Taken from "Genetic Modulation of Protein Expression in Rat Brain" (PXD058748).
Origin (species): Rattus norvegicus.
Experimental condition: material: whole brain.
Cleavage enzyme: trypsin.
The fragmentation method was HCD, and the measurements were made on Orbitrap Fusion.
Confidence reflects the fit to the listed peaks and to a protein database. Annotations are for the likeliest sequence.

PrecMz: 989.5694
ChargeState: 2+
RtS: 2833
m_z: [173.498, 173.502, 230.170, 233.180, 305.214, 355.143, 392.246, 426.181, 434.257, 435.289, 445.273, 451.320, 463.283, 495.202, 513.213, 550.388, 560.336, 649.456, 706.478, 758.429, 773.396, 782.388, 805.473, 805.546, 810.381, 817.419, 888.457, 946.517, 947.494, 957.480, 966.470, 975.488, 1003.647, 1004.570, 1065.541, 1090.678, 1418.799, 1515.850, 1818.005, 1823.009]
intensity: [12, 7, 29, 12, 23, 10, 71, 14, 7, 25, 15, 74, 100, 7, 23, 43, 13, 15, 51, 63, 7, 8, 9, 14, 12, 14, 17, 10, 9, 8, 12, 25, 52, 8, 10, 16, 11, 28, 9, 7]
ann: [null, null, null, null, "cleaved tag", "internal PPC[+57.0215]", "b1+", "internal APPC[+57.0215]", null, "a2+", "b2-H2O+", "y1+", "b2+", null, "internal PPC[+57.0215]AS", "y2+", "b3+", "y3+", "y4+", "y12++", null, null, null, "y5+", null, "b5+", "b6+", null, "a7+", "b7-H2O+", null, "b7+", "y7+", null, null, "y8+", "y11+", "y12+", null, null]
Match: [+304.2071]-SAPPC[+57.0215]ASPTVGVVK[+304.2071]
Confidence: 99%
Mods: a TMTpro tag on the N-terminus, carbamidomethylation on C5 and a TMTpro tag on K14
Intensity explained: 82%
Bonds covered: 11 of 13
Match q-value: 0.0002
Source protein: C2 calcium-dependent domain containing 5 (C2cd5, A0ABK0LND7)
Organism: Rattus norvegicus
Order not shown by the fragments: P4-C5, P8-T9